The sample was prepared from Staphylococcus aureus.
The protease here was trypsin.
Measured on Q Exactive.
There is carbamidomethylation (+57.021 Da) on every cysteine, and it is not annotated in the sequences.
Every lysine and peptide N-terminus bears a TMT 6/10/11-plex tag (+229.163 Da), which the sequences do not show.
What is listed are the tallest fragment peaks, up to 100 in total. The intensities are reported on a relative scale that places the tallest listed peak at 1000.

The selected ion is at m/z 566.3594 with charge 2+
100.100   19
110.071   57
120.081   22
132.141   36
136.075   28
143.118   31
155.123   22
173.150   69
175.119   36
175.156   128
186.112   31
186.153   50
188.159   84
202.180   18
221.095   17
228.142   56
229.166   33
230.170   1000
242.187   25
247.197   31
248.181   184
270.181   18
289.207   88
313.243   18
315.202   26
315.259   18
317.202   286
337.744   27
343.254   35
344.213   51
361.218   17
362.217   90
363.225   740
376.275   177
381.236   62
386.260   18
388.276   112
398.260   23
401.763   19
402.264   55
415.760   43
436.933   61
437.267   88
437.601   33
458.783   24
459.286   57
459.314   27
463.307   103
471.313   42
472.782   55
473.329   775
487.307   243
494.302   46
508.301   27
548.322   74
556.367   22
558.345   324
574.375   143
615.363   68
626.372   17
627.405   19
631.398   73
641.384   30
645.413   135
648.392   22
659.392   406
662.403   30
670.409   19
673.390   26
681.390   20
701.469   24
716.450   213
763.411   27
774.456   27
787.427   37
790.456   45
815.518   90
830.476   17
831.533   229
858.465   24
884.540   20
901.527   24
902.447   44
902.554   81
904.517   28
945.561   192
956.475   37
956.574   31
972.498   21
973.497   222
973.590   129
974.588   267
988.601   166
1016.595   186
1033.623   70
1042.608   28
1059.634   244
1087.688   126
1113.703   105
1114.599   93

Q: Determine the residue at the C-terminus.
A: Residue: lysine (K).

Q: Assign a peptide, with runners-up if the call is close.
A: SVAATPK, probability 0.99

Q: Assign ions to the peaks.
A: 230.17 (tag ion) | 289.21 (a1) | 317.20 (b1) | 376.28 (y1) | 388.28 (a2) | 398.26 (b2-H2O) | 459.31 (a3) | 473.33 (y2) | 487.31 (b3) | 556.37 (y3-H2O) | 558.35 (b4) | 574.38 (y3) | 627.41 (y4-H2O) | 631.40 (a5) | 641.38 (b5-H2O) | 645.41 (y4) | 659.39 (b5) | 716.45 (y5) | 815.52 (y6)

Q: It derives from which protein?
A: Bifunctional autolysin (atl, P0C5Z8), residues 204 to 210; number of other genes with the same peptide: 15.